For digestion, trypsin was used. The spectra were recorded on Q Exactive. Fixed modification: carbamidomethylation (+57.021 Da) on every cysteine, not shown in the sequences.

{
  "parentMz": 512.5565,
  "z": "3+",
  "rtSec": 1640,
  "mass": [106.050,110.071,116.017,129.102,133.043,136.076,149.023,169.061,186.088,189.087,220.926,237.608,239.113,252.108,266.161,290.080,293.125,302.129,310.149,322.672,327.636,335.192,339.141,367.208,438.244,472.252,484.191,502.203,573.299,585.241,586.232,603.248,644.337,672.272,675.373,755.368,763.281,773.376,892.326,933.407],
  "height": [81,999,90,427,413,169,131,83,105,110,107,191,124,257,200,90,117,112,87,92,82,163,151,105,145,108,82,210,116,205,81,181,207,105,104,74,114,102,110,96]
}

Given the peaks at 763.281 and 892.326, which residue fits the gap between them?
A gap of 129.045 fits glutamate (E), residue mass 129.043.

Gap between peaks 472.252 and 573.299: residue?
Taking the difference yields 101.047, in agreement with threonine (T), residue mass 101.048.

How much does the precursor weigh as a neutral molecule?
From (m/z − 1.00728) × 3 we get 1534.648 Da.

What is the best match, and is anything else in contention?
- HNSYTCEATHKTS, probability 99%

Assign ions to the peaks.
| m/z | ion |
|---|---|
| 106.050 | y1+ +S |
| 335.192 | y3+ +KT |
| 472.252 | y4+ +H |
| 573.299 | y5+ +T |
| 644.337 | y6+ +A |
| 322.672 | y6++ |
| 773.376 | y7+ +E |
| 933.407 | y8+ +C |
| 252.108 | b2+ +HN |
| 339.141 | b3+ +S |
| 502.203 | b4+ +Y |
| 603.248 | b5+ +T |
| 302.129 | b5++ |
| 763.281 | b6+ +C |
| 892.326 | b7+ +E |
| 189.087 | y2-H2O+ |
| 755.368 | y7-H2O+ |
| 484.191 | b4-H2O+ |
| 585.241 | b5-H2O+ |
| 586.232 | b5-NH3+ |
| 293.125 | b5-H2O++ |
| 239.113 | int(TH) |
| 266.161 | int(HK) |
| 290.080 | int(CE) |
| 310.149 | int(ATH) |
| 367.208 | int(THK) |
| 438.244 | int(ATHK) |
| 110.071 | Imm-H |
| 133.043 | Imm-C(cam) |
| 136.076 | Imm-Y |

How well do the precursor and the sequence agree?
The deviation from the calculated m/z of 512.5563 is +0.4 ppm.

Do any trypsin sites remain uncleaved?
Yes, 1; the enzyme did not cut after K11.

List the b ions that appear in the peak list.
b2, b3, b4, b5, b6 and b7.